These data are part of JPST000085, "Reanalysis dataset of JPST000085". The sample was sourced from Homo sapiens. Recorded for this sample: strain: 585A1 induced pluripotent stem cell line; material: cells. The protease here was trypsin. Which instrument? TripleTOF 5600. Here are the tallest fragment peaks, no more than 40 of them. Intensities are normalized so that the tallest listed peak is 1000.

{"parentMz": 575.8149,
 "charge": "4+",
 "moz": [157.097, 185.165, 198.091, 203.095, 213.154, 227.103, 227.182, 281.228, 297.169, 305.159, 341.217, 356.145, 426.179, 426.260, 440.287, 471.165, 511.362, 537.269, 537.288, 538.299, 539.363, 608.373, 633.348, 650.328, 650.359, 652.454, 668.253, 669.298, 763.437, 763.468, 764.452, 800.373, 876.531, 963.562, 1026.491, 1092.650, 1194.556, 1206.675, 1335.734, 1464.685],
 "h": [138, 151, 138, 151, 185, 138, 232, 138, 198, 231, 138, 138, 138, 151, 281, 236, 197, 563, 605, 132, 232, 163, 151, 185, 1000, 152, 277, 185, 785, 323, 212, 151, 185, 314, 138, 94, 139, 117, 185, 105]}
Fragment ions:
- 537.269: y4
- 650.359: y5
- 763.437: y6
- 876.531: y7
- 963.562: y8
- 539.363: b6
- 305.159: y2-NH3
- 633.348: y5-NH3
- 185.165: a2
- 511.362: a6
- 341.217: internal GGLL
- 356.145: internal PEE
Likeliest peptide: LVVGGLLSPEEDQSLLLSQFR
Match probability: 90%
Modified residues: none
Elemental formula: C103H170N26O33
Theoretical neutral mass: 2299.2424 Da
Bond coverage: 6 of 20
From protein: Nucleolar complex protein 4 homolog (NOC4L, Q9BVI4)
Protein positions: 152-172
Taxon: Homo sapiens
Observed mass: 2299.230 Da